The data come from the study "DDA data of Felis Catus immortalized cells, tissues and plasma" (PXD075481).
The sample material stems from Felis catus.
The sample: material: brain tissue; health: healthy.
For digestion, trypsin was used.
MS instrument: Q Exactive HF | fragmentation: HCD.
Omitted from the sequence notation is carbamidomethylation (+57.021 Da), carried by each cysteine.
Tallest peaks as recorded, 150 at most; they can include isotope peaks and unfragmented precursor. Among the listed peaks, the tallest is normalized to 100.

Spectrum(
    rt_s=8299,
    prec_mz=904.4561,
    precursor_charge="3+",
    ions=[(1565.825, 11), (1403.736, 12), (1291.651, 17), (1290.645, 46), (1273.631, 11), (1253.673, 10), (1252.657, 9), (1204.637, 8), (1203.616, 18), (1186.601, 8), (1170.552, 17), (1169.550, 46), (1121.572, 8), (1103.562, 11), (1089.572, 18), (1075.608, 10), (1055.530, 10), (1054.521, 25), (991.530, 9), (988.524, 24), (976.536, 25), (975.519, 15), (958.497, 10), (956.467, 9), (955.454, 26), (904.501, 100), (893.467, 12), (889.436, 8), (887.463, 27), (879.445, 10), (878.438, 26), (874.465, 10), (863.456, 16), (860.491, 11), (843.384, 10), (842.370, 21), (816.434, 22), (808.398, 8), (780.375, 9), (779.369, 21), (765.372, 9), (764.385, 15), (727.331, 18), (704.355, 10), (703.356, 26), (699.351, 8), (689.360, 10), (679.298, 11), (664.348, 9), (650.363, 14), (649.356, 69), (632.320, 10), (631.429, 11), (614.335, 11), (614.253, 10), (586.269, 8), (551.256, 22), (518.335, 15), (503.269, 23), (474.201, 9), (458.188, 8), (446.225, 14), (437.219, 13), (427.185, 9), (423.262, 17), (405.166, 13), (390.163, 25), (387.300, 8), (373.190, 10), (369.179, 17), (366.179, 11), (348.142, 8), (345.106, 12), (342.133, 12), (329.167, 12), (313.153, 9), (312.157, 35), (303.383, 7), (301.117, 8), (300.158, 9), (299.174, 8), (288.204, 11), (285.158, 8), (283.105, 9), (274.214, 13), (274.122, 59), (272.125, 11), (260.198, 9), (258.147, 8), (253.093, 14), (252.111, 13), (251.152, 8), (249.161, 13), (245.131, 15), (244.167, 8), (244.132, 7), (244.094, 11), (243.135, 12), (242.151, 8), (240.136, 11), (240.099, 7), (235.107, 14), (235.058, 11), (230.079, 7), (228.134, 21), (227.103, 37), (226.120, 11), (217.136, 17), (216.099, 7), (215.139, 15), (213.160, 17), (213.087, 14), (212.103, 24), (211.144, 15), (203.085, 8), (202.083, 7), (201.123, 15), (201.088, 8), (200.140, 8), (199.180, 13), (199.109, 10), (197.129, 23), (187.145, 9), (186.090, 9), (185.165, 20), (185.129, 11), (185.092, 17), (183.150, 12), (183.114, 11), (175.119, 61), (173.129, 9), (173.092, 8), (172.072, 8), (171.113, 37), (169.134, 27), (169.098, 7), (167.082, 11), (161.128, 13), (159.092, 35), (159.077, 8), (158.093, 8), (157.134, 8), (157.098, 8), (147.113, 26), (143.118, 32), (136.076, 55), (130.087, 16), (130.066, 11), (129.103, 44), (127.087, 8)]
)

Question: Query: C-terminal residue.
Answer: It is lysine (K).

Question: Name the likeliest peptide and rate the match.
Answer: DFVDHIDLVDPVDGVVLVDPEYLK 99%

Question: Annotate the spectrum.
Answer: 147.11 y1 +K, 260.20 y2 +L, 423.26 y3 +Y, 649.36 y5 +PE, 764.39 y6 +D, 863.46 y7 +V, 976.54 y8 +L, 1075.61 y9 +V, 614.25 b5, 842.37 b7 +ID, 955.45 b8 +L, 1054.52 b9 +V, 1169.55 b10 +D, 129.10 y1-H2O, 130.09 y1-NH3, 235.11 a2, 272.13 int VDG, 312.16 int VDP, 342.13 int DPE, 366.18 int DHI, 369.18 int PVDG, 427.19 int DPVD, 136.08 immonium Y, 650.36 y5 isotope, 1055.53 b9 isotope, 1170.55 b10 isotope